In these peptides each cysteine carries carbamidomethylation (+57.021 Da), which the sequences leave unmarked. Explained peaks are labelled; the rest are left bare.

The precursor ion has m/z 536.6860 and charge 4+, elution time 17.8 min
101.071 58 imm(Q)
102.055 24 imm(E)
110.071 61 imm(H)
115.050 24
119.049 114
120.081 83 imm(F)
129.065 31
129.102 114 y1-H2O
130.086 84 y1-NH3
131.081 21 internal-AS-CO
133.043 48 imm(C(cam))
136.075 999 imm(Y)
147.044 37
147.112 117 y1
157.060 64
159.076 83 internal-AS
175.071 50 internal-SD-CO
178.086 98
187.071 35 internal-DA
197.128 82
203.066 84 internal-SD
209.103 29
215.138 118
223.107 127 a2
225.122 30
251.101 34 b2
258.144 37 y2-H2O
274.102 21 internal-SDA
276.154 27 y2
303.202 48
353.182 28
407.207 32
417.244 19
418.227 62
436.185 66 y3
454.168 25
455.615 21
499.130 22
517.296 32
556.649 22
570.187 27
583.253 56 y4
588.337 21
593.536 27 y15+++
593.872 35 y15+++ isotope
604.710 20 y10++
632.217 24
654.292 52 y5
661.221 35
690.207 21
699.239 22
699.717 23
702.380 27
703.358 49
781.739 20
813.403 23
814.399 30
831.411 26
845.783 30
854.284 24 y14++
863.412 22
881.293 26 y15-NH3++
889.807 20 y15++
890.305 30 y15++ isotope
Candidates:
1) YSDASDCHGEDSQAFCEK, carrying a calcium ion in place of two protons (+37.947 Da) at an undetermined site (prob. 90%)
From protein: Alpha-2-macroglobulin (A2M, P01023); Protein positions: 272-289; Taxon: Homo sapiens

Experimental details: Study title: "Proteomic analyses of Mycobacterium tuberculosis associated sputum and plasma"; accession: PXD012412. The study covers Mycobacterium tuberculosis and Homo sapiens. Sample details: material: blood plasma; extract: FASP tryptic digest. Peptides were produced with trypsin as the protease. Setup: Q Exactive, HCD.